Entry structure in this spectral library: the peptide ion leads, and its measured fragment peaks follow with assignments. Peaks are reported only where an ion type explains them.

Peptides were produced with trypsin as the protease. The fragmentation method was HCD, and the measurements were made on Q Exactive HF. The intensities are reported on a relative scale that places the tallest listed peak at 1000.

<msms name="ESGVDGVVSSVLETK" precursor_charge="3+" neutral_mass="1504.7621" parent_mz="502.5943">
<ms2>
  <Peak m_z="129.102" rel="630" ann="y1-18"/>
  <Peak m_z="199.071" rel="263" ann="b2-18"/>
  <Peak m_z="248.160" rel="717" ann="y2"/>
  <Peak m_z="272.124" rel="295" ann="internal GVD"/>
  <Peak m_z="355.161" rel="234" ann="b4-18"/>
  <Peak m_z="359.192" rel="339" ann="y3-18"/>
  <Peak m_z="377.201" rel="245" ann="y3"/>
  <Peak m_z="490.287" rel="533" ann="y4"/>
  <Peak m_z="545.216" rel="226" ann="b6"/>
  <Peak m_z="589.353" rel="277" ann="y5"/>
  <Peak m_z="626.275" rel="236" ann="b7-18"/>
  <Peak m_z="644.284" rel="272" ann="b7"/>
  <Peak m_z="676.385" rel="364" ann="y6"/>
  <Peak m_z="763.419" rel="1000" ann="y7"/>
  <Peak m_z="862.477" rel="260" ann="y8"/>
</ms2>
</msms>
Reliability: very strong, 99%

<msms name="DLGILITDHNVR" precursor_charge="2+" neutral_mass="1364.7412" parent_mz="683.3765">
<ms2>
  <Peak m_z="143.119" rel="154" ann="internal LG-28"/>
  <Peak m_z="171.114" rel="105" ann="internal LG"/>
  <Peak m_z="175.119" rel="192" ann="y1"/>
  <Peak m_z="199.181" rel="168" ann="internal IL-28"/>
  <Peak m_z="201.123" rel="571" ann="a2"/>
  <Peak m_z="227.176" rel="119" ann="internal IL"/>
  <Peak m_z="229.118" rel="439" ann="b2"/>
  <Peak m_z="284.198" rel="148" ann="internal LGI"/>
  <Peak m_z="286.140" rel="1000" ann="b3"/>
  <Peak m_z="371.229" rel="203" ann="a4"/>
  <Peak m_z="399.224" rel="292" ann="b4"/>
  <Peak m_z="484.265" rel="164" ann="y8^2"/>
  <Peak m_z="512.313" rel="101" ann="b5"/>
  <Peak m_z="525.292" rel="355" ann="y4"/>
  <Peak m_z="640.313" rel="149" ann="y5"/>
  <Peak m_z="741.366" rel="559" ann="y6"/>
  <Peak m_z="854.443" rel="590" ann="y7"/>
  <Peak m_z="967.533" rel="657" ann="y8"/>
  <Peak m_z="1137.631" rel="160" ann="y10"/>
</ms2>
</msms>
Reliability: very strong, 99%

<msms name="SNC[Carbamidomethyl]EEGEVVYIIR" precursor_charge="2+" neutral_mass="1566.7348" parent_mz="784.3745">
<ms2>
  <Peak m_z="133.044" rel="571" ann="immonium C(cam)"/>
  <Peak m_z="136.076" rel="203" ann="immonium Y"/>
  <Peak m_z="175.119" rel="480" ann="y1"/>
  <Peak m_z="202.081" rel="499" ann="b2"/>
  <Peak m_z="262.087" rel="135" ann="internal C[Carbamidomethyl]E-28"/>
  <Peak m_z="275.081" rel="107" ann="internal NC[Carbamidomethyl]"/>
  <Peak m_z="288.204" rel="260" ann="y2"/>
  <Peak m_z="290.080" rel="304" ann="internal C[Carbamidomethyl]E"/>
  <Peak m_z="362.112" rel="289" ann="b3"/>
  <Peak m_z="401.287" rel="204" ann="y3"/>
  <Peak m_z="419.123" rel="275" ann="internal C[Carbamidomethyl]EE"/>
  <Peak m_z="564.350" rel="609" ann="y4"/>
  <Peak m_z="663.419" rel="548" ann="y5"/>
  <Peak m_z="762.481" rel="439" ann="y6"/>
  <Peak m_z="888.310" rel="108" ann="b8-17"/>
  <Peak m_z="891.528" rel="192" ann="y7"/>
  <Peak m_z="948.551" rel="1000" ann="y8"/>
  <Peak m_z="1077.595" rel="843" ann="y9"/>
  <Peak m_z="1206.625" rel="495" ann="y10"/>
  <Peak m_z="1366.656" rel="348" ann="y11"/>
</ms2>
</msms>
Reliability: very strong, 99%